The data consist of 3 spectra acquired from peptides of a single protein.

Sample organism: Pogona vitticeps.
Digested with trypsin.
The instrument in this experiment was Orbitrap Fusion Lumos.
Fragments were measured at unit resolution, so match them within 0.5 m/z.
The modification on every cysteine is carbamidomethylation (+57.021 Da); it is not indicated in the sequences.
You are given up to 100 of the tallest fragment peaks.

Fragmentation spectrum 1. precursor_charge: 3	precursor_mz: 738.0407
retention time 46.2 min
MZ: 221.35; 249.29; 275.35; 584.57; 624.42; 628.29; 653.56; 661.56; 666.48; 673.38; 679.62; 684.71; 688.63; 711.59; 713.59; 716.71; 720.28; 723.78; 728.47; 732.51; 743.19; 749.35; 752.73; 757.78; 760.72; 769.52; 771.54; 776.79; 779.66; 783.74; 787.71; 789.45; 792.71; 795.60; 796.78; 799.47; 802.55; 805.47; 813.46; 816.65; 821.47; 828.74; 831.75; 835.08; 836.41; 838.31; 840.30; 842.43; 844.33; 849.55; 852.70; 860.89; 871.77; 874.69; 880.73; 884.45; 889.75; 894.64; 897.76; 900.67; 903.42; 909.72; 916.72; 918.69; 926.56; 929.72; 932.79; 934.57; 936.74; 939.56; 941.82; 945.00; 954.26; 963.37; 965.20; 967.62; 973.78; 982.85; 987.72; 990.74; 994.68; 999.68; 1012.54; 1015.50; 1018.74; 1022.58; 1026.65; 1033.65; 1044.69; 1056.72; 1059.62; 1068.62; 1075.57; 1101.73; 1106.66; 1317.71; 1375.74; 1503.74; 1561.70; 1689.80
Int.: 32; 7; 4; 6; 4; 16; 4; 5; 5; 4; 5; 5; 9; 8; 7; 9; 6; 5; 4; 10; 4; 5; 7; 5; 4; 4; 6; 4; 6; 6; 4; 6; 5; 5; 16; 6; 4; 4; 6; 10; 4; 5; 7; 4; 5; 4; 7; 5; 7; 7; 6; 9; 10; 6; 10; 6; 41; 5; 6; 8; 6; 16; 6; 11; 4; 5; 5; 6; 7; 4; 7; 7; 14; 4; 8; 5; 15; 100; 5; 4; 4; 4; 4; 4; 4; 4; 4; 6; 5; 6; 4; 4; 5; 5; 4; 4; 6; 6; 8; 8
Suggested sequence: TFGEGESECGIRPLFEKKK
Estimated probability: 0.99
Could also be: none
Annotated peaks: [(221.35, "a2"), (249.29, "b2"), (275.35, "y2"), (688.63, "y11^2"), (796.78, "y13^2"), (860.89, "y14^2"), (880.73, "y15-H2O^2"), (889.75, "y15^2 or y7"), (954.26, "y16^2"), (973.78, "y17-H2O^2"), (982.85, "y17^2"), (1033.65, "b18^2"), (1375.74, "y11")]

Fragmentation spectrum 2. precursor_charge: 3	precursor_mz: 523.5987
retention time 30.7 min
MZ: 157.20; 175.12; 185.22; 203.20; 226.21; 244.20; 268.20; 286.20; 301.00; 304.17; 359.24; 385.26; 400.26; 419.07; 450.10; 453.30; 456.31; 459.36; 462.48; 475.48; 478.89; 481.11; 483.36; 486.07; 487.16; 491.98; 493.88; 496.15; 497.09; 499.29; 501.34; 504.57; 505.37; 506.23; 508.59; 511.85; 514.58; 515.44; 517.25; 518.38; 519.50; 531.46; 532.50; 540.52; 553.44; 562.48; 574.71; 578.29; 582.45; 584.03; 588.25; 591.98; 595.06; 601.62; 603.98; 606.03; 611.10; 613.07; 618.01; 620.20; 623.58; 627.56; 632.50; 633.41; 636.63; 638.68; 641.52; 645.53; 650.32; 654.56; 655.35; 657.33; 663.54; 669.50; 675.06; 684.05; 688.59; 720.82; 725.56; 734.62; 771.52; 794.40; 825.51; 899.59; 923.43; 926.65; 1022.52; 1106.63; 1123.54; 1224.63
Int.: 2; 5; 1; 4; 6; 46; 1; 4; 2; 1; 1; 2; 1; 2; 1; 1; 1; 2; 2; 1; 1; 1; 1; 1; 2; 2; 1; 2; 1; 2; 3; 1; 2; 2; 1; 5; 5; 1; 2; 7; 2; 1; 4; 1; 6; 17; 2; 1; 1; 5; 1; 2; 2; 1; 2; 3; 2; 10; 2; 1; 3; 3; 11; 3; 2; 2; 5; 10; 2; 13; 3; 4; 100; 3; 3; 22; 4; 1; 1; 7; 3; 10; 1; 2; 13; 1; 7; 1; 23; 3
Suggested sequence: TTTVEHRTHFDPK
Estimated probability: 0.99
Could also be: none
Annotated peaks: [(175.12, "a2"), (203.20, "b2"), (226.21, "y2-H2O"), (244.20, "y2"), (286.20, "b3-H2O"), (506.23, "y4"), (584.03, "y9^2"), (606.03, "b10^2"), (654.56, "b11-H2O^2"), (663.54, "b11^2"), (669.50, "b6"), (675.06, "y11-H2O^2"), (684.05, "y11^2"), (734.62, "y12^2")]

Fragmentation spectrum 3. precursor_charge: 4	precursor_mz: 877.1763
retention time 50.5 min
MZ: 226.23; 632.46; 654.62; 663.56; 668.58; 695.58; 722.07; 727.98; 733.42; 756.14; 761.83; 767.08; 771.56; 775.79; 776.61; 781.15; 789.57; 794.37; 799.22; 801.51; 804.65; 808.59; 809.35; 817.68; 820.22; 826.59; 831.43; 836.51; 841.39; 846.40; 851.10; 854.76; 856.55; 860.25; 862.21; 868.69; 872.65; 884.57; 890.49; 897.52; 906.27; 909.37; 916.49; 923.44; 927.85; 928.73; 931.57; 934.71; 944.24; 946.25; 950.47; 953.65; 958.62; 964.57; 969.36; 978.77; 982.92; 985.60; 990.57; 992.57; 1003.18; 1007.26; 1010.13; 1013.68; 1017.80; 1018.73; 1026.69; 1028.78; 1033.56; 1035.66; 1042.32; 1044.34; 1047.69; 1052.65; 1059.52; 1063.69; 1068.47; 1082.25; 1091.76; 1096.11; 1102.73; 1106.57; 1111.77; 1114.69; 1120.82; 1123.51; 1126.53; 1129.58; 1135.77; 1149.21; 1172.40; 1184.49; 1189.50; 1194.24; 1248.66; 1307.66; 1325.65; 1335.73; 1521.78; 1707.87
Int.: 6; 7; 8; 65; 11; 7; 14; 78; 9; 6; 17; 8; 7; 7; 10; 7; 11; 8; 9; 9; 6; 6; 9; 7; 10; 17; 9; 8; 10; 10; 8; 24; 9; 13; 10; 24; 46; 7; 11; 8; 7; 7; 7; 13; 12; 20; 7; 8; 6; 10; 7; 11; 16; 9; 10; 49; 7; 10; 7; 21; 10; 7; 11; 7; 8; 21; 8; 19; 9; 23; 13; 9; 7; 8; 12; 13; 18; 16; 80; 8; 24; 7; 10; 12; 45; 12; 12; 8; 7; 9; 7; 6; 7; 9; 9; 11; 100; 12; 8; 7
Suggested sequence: TTTVEHRTHFDPKTFGEGESECGIRPLFEK
Estimated probability: 0.99
Could also be: none
Annotated peaks: [(663.56, "b11^2"), (668.58, "y11^2"), (695.58, "y18^3"), (727.98, "y19^3"), (771.56, "y6-H2O"), (775.79, "b13^2"), (789.57, "y6"), (826.59, "b14^2"), (872.65, "prec-H2O^4"), (884.57, "y7-H2O"), (909.37, "b8-NH3"), (927.85, "y16^2"), (928.73, "b16^2"), (958.62, "b25^3"), (978.77, "y17^2"), (1028.78, "b27^3"), (1033.56, "y18-H2O^2"), (1042.32, "y18^2"), (1063.69, "b9"), (1068.47, "y27^3"), (1082.25, "y19-H2O^2"), (1120.82, "b29^3 or b20-H2O^2"), (1129.58, "b20^2"), (1135.77, "y29^3"), (1194.24, "b21^2"), (1248.66, "y10"), (1307.66, "b11-H2O"), (1325.65, "b11"), (1335.73, "y11"), (1521.78, "y13"), (1707.87, "y15")]

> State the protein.
Prothrombin (F2, A0A6J0U649).

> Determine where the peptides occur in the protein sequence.
TTTVEHRTHFDPK (313-325), TTTVEHRTHFDPKTFGEGESECGIRPLFEK (313-342), TFGEGESECGIRPLFEKKK (326-344).

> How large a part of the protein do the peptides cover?
In residues: 32 of 619, or 5%.